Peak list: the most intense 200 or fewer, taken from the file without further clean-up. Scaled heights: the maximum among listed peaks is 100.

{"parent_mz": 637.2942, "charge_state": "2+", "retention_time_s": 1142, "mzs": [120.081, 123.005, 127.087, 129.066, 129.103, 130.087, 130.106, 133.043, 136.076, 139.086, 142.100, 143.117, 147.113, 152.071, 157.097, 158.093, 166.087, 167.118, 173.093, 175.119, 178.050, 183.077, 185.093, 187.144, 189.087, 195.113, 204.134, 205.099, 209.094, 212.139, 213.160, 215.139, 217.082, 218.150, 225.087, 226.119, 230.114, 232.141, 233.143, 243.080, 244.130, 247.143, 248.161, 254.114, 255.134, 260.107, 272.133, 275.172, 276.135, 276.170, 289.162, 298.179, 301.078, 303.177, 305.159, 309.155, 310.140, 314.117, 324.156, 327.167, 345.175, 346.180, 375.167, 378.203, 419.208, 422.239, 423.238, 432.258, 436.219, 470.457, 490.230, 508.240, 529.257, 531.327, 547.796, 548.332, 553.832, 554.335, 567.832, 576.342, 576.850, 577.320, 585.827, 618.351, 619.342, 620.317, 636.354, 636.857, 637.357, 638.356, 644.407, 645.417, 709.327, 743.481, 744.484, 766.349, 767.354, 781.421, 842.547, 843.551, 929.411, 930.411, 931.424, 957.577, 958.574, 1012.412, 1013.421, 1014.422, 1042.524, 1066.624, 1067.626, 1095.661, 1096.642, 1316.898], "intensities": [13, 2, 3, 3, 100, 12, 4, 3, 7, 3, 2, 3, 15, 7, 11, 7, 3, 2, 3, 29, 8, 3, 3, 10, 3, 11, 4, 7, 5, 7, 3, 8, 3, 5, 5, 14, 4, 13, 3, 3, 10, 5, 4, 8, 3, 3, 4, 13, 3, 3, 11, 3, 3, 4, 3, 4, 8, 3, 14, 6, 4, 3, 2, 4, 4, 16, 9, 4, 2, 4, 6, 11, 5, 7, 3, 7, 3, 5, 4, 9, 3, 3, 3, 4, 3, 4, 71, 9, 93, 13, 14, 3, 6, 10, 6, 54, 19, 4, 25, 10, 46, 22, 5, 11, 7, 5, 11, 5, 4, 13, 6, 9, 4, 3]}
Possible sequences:
* TDKYGGSFENR (almost certain)
Formula: C54H80N16O20
Calculated mass: 1272.5735 Da
Error: +0.3 ppm
Bond coverage: 5 of 10
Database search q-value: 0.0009
Measured neutral mass: 1272.574 Da
Residues whose order the peaks leave open: T1-D2, G5-E9
Fragment matches:
y7+ 766.349
y8+ 929.411
y1+ 175.119
y8+ iso1 930.411
y7+ iso1 767.354
Imm-F 120.081
y2+ 289.162
b4+ 508.240
y1-NH3+ 158.093
Imm-Y 136.076
b3-H2O+ 327.167
b4-H2O+ 490.230
y9++ 529.257
y2-NH3+ 272.133
b3+ 345.175
b2+ 217.082
a2+ 189.087
y7-NH3++ 375.167

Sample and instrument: The sample: organism: Clostridium kluyveri-dominated enrichment culture; material: cell pellet; medium: mineral medium. The proteins had been digested by trypsin. Measured on Q Exactive (HCD).